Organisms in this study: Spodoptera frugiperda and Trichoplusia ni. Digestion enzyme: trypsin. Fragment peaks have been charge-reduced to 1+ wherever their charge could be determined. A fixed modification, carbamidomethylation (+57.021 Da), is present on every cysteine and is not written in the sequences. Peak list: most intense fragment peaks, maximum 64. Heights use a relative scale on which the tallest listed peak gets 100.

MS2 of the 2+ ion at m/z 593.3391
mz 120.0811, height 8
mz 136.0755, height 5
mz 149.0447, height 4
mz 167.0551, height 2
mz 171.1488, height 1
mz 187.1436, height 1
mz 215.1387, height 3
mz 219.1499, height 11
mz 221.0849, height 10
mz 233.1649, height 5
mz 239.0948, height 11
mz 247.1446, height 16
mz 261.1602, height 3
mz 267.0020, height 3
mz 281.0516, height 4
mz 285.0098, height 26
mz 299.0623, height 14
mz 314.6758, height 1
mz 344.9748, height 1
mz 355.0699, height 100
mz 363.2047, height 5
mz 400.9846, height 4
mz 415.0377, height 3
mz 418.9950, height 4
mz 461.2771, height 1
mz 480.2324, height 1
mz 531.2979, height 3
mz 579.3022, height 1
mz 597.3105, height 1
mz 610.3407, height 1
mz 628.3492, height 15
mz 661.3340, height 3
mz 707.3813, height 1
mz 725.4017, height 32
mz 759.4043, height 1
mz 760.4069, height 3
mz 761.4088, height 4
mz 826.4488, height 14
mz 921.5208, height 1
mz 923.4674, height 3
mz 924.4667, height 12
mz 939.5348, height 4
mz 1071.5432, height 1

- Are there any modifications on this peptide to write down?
  Modifications to report: none.

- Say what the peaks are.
  y5 531.30; y6 +P 628.35; y6++ 314.68; y7 +P 725.40; y7++ 363.20; y8 +T 826.45; y9 +I 939.53; b2 +VF 247.14; b4 +IT 461.28; y9-H2O 921.52; a2 219.15; immonium F 120.08

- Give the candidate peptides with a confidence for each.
  VFITPPPGMVK
Reliability: 0.99
Runners-up: -

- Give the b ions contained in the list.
  b2 and b4.